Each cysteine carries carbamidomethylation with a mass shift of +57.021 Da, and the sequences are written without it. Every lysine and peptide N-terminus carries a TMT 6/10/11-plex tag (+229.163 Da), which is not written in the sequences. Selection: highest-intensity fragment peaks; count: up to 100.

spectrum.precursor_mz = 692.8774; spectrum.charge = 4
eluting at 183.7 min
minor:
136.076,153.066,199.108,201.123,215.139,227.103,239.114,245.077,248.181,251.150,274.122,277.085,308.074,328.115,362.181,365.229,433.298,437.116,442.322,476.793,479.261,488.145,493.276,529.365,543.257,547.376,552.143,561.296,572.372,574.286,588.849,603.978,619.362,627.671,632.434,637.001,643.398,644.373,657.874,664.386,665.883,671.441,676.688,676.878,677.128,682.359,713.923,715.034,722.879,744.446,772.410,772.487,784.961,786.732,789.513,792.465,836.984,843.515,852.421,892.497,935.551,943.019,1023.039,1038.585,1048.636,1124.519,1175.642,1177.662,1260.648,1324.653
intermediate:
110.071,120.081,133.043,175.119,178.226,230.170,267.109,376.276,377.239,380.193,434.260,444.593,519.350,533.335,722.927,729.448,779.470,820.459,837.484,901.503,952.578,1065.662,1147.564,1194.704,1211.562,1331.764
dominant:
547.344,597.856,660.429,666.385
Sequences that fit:
#1 FGIICM(ox)EDLIHEIYTVGKR | secure
Mods: oxidation on M6
Formula: C119[13C]8H204N28[15N]2O34S2
Error: -0.1 ppm
Explained intensity: 78%
Bond coverage: 15 of 18
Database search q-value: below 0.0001
Source protein: Large ribosomal subunit protein uL30 (Rpl7, P14148)
Residues: 204-222
Protein's organism: Mus musculus
Observed mass: 2767.480 Da
Fragment annotation: 110.07 imm H | 120.08 imm F | 133.04 imm C(cam) | 136.08 imm Y | 175.12 y1 | 201.12 TV internal | 230.17 whole tag | 239.11 HE-CO internal | 245.08 ED internal | 251.15 IH internal | 267.11 HE internal | 274.12 IC internal | 277.09 M(ox)E internal | 308.07 CM(ox) internal | 362.18 IHE-H2O internal | 377.24 b1 | 380.19 IHE internal | 434.26 b2 | 437.12 CM(ox)E internal | 444.59 y9^3+ | 476.79 y6^2+ | 479.26 DLIH internal | 493.28 LIHE internal | 519.35 a3 | 533.34 y7^2+ | 543.26 HEIY internal | 547.34 b3 | 552.14 CM(ox)ED internal | 572.37 y3-NH3 | 588.85 y8-H2O^2+ | 597.86 y8^2+ | 632.43 a4 | 657.87 y9-NH3^2+ | 660.43 b4 | 666.39 y9^2+ | 671.44 y4-NH3 | 676.88 prec-CH4SO^4+ | 677.13 prec-CH4SO^4+ isotope | 713.92 y10-H2O^2+ | 722.93 y10^2+ | 772.49 y5-NH3 | 779.47 y11^2+ | 789.51 y5 | 792.47 a5 | 820.46 b5 | 836.98 y12^2+ | 837.48 y12^2+ isotope | 852.42 b12^2+ | 892.50 y13-H2O^2+ | 901.50 y13^2+ | 935.55 y6-NH3 | 952.58 y6 | 1048.64 y7-NH3 | 1065.66 y7 | 1147.56 b8-CH4SO | 1194.70 y8 | 1211.56 b8 | 1260.65 b9-CH4SO | 1324.65 b9 | 1331.76 y9

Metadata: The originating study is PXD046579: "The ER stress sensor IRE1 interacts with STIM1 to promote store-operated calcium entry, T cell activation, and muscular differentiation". Biological source: Mus musculus. Conditions of this sample: strain: mouse embryonic fibroblasts; material: cells; medium: 25 mM glucose medium; extract: Fe-NTA phosphopeptide enrichment; mixed genotypes: IRE1 knockout and IRE1 knockout with IRE1-HA re-expression. Cleavage enzyme: trypsin. Tandem mass spectra were obtained on Orbitrap Fusion Lumos by means of HCD fragmentation.